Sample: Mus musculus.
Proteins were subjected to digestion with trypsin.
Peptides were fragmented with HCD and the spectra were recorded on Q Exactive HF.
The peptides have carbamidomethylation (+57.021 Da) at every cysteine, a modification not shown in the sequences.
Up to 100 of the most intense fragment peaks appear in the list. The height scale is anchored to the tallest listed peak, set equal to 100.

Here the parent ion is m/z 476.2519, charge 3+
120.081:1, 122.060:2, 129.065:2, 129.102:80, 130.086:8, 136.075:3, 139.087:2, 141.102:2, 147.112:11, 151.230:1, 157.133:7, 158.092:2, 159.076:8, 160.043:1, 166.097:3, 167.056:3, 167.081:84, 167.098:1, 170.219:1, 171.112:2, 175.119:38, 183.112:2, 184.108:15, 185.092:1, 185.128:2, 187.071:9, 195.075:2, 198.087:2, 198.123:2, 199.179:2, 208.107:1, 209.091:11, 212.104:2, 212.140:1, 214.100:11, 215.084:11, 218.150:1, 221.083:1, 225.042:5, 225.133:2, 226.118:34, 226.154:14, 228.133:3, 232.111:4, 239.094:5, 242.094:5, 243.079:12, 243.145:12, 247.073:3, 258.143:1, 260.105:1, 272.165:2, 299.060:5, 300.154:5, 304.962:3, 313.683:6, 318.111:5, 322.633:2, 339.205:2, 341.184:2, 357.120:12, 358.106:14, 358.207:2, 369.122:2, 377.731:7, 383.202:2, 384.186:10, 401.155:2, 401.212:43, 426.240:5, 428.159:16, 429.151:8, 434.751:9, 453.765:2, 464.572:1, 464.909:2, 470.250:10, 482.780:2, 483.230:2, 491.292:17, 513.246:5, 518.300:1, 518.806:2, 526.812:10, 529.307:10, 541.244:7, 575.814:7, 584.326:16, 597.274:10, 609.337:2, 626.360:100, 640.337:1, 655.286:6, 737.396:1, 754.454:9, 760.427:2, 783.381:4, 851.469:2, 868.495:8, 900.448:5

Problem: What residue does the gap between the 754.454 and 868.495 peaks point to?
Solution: They sit 114.041 apart, and that matches asparagine (N) (residue mass 114.043).

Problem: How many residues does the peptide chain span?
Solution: Residues: 12.

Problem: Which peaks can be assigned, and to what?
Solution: {"AL-CO internal": 157.133, "y(1)-NH3": 158.092, "DA-CO internal": 159.076, "y(1)": 175.119, "AL internal": 185.128, "DA internal": 187.071, "KP internal": 226.154, "LN internal": 228.133, "a(2)": 232.111, "b(2)-H2O": 242.094, "b(2)-NH3": 243.079, "NK internal": 243.145, "MD internal": 247.073, "b(2)": 260.105, "DAL internal": 300.154, "y(5)++": 313.683, "MDA internal": 318.111, "b(3)-H2O": 357.120, "b(3)-NH3": 358.106, "y(6)++": 377.731, "y(3)-H2O": 383.202, "y(3)-NH3": 384.186, "y(3)": 401.212, "y(7)-NH3++": 426.240, "b(4)-H2O": 428.159, "y(7)++": 434.751, "precursor-H2O+++": 470.250, "y(8)-NH3++": 482.780, "y(8)++": 491.292, "y(9)-NH3++": 518.300, "y(9)-NH3++ 13C": 518.806, "y(9)++": 526.812, "y(4)": 529.307, "b(5)-H2O": 541.244, "y(10)-NH3++": 575.814, "y(10)++": 584.326, "y(5)-NH3": 609.337, "y(5)": 626.360, "b(6)-H2O": 655.286, "y(6)": 754.454, "b(7)-H2O": 783.381, "y(7)-NH3": 851.469, "y(7)": 868.495}

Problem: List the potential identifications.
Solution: {"QMDALNKPKPER": "99%"}

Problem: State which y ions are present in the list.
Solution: y1, y3, y4, y5, y6, y7, y8, y9 and y10.

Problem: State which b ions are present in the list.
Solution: b2.